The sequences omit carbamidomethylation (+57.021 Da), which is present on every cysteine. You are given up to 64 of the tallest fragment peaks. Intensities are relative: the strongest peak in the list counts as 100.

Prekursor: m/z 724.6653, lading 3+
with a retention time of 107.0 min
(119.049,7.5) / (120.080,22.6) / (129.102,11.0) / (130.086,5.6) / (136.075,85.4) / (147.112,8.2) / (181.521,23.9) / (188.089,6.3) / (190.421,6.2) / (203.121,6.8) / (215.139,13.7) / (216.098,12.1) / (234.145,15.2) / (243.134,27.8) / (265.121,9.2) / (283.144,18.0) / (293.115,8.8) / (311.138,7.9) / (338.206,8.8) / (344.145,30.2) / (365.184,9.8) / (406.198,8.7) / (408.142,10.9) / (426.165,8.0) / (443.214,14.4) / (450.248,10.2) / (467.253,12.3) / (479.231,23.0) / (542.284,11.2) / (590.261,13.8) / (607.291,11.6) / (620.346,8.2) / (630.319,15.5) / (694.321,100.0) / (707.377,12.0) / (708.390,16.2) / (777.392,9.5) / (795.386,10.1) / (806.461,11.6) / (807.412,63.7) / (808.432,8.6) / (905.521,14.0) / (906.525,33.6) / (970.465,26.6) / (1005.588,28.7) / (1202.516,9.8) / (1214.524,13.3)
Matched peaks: {"147.112": "y1", "234.145": "y2", "365.184": "y3", "479.231": "y4", "607.291": "y5", "694.321": "y6", "807.412": "y7", "970.465": "y8", "1214.524": "y10", "243.134": "b2", "795.386": "b6", "1202.516": "b9", "129.102": "y1-H2O", "130.086": "y1-NH3", "590.261": "y5-NH3", "338.206": "b3-H2O", "467.253": "b4-H2O", "630.319": "b5-H2O", "777.392": "b6-H2O", "215.139": "a2", "216.098": "int(SQ)", "265.121": "int(EY-CO)", "283.144": "int(YF-CO)", "293.115": "int(EY)", "311.138": "int(YF)", "406.198": "int(IEY)", "408.142": "int(YDE)", "426.165": "int(FYD)", "120.080": "Imm-F", "136.075": "Imm-Y"}
Putative peptide: ELIEYFYDEYLSQNMSK
Assignment confidence: 0.99
Modifications: none; Molecular formula: C99H142N20O33S; Calculated mass: 2170.9769 Da; Precursor mass error: -1.3 ppm; Matched intensity: 71%; Cleavages seen: 11 of 16; From protein: C3H1-type domain-containing protein (TGME49_306400, S8G6X4); Order taken from the database: E1-L2, I3-F6, D8-E9

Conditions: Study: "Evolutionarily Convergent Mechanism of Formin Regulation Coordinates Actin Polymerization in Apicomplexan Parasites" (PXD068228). Species: Toxoplasma gondii ME49. Sample conditions: strain: ME49; extract: in-gel tryptic digest. The proteins had been digested by trypsin. The data come from Orbitrap Eclipse.